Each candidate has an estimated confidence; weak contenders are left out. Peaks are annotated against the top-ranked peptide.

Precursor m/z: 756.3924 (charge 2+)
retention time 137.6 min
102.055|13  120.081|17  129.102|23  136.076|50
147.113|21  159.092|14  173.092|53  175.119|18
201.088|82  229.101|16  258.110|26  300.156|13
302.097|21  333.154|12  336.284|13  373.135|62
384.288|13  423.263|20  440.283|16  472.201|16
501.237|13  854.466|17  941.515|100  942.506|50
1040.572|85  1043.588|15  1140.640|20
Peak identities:
147.113	y1
423.263	y3
854.466	y7
941.515	y8
1040.572	y9
201.088	b2
258.110	b3
373.135	b4
472.201	b5
129.102	y1-H2O
173.092	a2
302.097	internal-EGD
333.154	internal-NFA
102.055	imm. E
120.081	imm. F
136.076	imm. Y
Proposed peptides:
#1 AEGDVVSVNFAYLK | 99%
Modifications: none
Formula: C69H106N16O22
Calculated monoisotopic mass: 1510.7668 Da
Explained intensity: 76%

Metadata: Protein cleavage by trypsin. Spectrometer: Q Exactive.